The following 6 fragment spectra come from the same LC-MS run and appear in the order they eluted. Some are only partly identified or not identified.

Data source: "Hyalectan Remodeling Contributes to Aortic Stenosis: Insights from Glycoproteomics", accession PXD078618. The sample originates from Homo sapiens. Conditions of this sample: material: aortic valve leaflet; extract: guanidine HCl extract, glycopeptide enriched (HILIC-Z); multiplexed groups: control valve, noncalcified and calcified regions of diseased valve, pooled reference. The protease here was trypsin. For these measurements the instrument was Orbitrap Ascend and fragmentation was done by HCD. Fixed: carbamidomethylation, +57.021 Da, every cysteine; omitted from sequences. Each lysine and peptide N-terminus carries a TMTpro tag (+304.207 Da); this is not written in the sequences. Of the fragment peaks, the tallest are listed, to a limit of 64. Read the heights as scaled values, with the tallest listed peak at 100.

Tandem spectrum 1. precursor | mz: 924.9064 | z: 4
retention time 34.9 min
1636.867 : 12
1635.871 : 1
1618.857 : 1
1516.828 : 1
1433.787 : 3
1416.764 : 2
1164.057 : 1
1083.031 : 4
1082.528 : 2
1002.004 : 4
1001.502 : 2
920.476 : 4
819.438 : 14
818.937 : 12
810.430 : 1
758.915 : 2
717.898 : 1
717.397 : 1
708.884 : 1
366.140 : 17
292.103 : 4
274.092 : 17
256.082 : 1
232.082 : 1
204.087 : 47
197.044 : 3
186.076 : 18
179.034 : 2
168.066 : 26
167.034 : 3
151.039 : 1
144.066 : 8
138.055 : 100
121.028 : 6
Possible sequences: unassigned

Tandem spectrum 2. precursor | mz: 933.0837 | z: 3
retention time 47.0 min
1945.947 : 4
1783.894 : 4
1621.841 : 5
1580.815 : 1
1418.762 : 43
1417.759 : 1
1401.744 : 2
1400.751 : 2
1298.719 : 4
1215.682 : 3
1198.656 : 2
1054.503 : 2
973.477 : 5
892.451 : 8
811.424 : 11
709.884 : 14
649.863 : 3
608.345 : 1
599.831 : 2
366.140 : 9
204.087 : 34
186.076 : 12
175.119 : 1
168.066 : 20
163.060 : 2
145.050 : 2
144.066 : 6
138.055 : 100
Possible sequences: unassigned

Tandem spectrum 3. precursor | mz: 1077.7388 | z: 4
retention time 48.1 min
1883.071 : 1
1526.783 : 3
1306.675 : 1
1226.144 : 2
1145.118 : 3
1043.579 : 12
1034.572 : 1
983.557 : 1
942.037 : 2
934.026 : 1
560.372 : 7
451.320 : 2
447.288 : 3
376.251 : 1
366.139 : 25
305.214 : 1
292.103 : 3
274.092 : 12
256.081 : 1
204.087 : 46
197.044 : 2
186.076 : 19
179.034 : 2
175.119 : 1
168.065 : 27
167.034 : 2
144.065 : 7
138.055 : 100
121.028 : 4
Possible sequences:
#1 AAIPSALDTNSSK, glycosylated (about 2425 Da of glycan, composition uncertain) (prob. 90%)
Marked peaks: 451.320 [y1] | 376.251 [b1] | 447.288 [b2] | 560.372 [b3] | 1306.675 [y10-NH3] | 138.055 [oxonium HexNAc fragment] | 144.065 [oxonium HexNAc fragment] | 168.065 [oxonium HexNAc-2H2O] | 186.076 [oxonium HexNAc-H2O] | 204.087 [oxonium HexNAc] | 274.092 [oxonium NeuAc-H2O] | 292.103 [oxonium NeuAc] | 366.139 [oxonium HexHexNAc] | 942.037 [Y0²⁺] | 1043.579 [Y1²⁺] | 1145.118 [Y2²⁺] | 1226.144 [Y3²⁺] | 1883.071 [Y0] | 305.214 [tag ion]

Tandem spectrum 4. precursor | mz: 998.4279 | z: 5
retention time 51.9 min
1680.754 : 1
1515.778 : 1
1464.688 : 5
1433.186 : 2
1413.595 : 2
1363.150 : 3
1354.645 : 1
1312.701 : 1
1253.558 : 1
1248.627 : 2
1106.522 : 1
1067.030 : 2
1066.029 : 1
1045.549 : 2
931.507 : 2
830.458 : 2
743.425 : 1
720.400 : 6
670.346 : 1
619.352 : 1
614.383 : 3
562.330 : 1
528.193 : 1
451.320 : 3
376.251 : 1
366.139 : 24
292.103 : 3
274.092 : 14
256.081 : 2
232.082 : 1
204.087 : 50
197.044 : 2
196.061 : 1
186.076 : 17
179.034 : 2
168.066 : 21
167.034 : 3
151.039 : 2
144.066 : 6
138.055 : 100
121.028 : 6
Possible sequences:
#1 AWGTPCEM(+15.99)CPAVNTSEYK with an N-glycan of about 2263 Da, composition not settled (prob. 90%)
Marked peaks: 451.320 [y1] | 614.383 [y2] | 743.425 [y3] | 830.458 [y4] | 931.507 [y5] | 1045.549 [y6] | 1312.701 [y9] | 376.251 [b1] | 562.330 [b2] | 619.352 [b3] | 720.400 [b4] | 1106.522 [b7] | 1253.558 [b8] | 1413.595 [b9] | 1680.754 [b12] | 138.055 [oxonium HexNAc fragment] | 144.066 [oxonium HexNAc fragment] | 168.066 [oxonium HexNAc-2H2O] | 186.076 [oxonium HexNAc-H2O] | 204.087 [oxonium HexNAc] | 274.092 [oxonium NeuAc-H2O] | 292.103 [oxonium NeuAc] | 366.139 [oxonium HexHexNAc] | 528.193 [oxonium Hex2HexNAc] | 1363.150 [Y0²⁺] | 1464.688 [Y1²⁺]

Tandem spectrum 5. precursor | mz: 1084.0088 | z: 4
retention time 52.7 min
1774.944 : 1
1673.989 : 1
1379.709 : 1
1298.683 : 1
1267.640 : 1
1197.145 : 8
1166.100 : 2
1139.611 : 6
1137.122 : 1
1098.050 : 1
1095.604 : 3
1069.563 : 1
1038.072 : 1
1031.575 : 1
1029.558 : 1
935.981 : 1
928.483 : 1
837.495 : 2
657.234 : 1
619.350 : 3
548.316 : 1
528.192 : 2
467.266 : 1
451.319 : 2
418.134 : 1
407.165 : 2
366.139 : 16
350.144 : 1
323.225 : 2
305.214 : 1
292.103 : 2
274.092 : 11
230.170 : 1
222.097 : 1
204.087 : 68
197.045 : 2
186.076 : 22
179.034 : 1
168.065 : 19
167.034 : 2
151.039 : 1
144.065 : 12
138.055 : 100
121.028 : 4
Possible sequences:
#1 GWAPPDKSIINATDP carrying about 2143 Da of N-glycan of unsettled composition (prob. 90%)
Marked peaks: 548.316 [b2] | 619.350 [b3] | 928.483 [b6] | 1673.989 [b10] | 837.495 [b10²⁺] | 1038.072 [b14²⁺] | 1029.558 [b14-NH3²⁺] | 138.055 [oxonium HexNAc fragment] | 144.065 [oxonium HexNAc fragment] | 168.065 [oxonium HexNAc-2H2O] | 186.076 [oxonium HexNAc-H2O] | 204.087 [oxonium HexNAc] | 366.139 [oxonium HexHexNAc] | 528.192 [oxonium Hex2HexNAc] | 1095.604 [Y0²⁺] | 1197.145 [Y1²⁺] | 1298.683 [Y2²⁺] | 1379.709 [Y3²⁺] | 305.214 [tag ion]

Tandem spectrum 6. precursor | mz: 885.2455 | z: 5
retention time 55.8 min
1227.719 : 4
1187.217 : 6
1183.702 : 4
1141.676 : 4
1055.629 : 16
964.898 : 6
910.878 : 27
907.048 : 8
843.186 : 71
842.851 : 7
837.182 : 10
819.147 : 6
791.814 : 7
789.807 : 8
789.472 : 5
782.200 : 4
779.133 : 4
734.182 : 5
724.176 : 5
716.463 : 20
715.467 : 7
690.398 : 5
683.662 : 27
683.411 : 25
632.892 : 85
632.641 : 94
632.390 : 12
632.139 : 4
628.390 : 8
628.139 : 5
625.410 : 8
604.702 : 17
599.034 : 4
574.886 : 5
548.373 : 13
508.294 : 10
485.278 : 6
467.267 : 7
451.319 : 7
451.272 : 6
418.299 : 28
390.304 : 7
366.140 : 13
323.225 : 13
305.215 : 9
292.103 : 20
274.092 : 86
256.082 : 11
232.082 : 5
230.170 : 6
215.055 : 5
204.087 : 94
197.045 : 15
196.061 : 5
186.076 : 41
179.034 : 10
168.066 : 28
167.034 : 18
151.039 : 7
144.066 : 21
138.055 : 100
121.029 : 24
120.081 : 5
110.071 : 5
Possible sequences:
#1 IPLSPEVTHTKPAPK + O-linked sugar of composition HexNAc2Hex2NeuAc4 (+1894.646 Da) (site open) (prob. 90%)
Marked peaks: 451.319 [y1] | 548.373 [y2] | 716.463 [y4] | 574.886 [y5²⁺] | 625.410 [y6²⁺] | 907.048 [y11²⁺] | 1055.629 [y14²⁺] | 418.299 [b1] | 715.467 [b4] | 1141.676 [b8] | 690.398 [b10²⁺] | 604.702 [b11³⁺] | 390.304 [a1] | 138.055 [oxonium HexNAc fragment] | 144.066 [oxonium HexNAc fragment] | 168.066 [oxonium HexNAc-2H2O] | 186.076 [oxonium HexNAc-H2O] | 204.087 [oxonium HexNAc] | 274.092 [oxonium NeuAc-H2O] | 292.103 [oxonium NeuAc] | 366.140 [oxonium HexHexNAc] | 632.641 [Y0⁴⁺] | 683.411 [Y1⁴⁺] | 843.186 [Y0³⁺] | 910.878 [Y1³⁺] | 110.071 [H immonium] | 305.215 [tag ion] | 632.892 [Y0⁴⁺ 13C] | 683.662 [Y1⁴⁺ 13C]